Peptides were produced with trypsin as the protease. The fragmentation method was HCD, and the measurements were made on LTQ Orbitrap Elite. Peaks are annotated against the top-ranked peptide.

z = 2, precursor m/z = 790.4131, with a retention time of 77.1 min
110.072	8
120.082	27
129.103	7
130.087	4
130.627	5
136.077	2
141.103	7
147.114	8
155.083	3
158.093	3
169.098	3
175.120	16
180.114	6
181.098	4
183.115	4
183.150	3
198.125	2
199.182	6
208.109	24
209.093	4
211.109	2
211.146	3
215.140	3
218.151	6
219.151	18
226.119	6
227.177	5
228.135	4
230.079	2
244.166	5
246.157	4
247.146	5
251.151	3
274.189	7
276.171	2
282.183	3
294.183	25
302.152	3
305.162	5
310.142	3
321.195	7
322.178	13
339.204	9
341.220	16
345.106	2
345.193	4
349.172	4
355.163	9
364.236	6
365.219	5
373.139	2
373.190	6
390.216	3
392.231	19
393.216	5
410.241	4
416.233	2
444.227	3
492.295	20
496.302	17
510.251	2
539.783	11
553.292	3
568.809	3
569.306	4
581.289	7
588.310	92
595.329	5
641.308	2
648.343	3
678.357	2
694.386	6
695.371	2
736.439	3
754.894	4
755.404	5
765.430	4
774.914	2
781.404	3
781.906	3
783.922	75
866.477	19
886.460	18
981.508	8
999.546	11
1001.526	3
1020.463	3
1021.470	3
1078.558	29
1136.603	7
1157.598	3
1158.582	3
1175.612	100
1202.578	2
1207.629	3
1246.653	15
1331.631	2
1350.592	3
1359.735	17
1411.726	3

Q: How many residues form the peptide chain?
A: 15 residues long.

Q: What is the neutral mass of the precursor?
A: In daltons, 1578.812, from (m/z − 1.00728) × 2.

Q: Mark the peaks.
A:
y1: 175.120
y2: 246.157
y4: 496.302
y8: 886.460
y9: 999.546
y10: 1136.603
y10^2: 568.809
y11: 1207.629
y13: 1411.726
y14^2: 754.894
b2: 169.098
b3: 226.119
b4: 373.190
b5: 444.227
b6: 581.289
y1-17: 158.093
b3-18: 208.109
a2: 141.103
a3: 198.125
a4: 345.193
a5: 416.233
a6: 553.292
p-18^2: 781.404
p-17^2: 781.906
internal-PGF: 302.152
internal-PGFAH: 510.251
H immonium: 110.072
F immonium: 120.082
y10^2 13C: 569.306

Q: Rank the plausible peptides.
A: APGFAHLGAFDHIAR
Reliability: 99%

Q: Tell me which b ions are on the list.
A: b2, b3, b4, b5 and b6.

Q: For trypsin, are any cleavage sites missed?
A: No missed sites.

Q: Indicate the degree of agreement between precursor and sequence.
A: The calculated m/z equals 790.4100; accordingly, the error equals +3.9 ppm.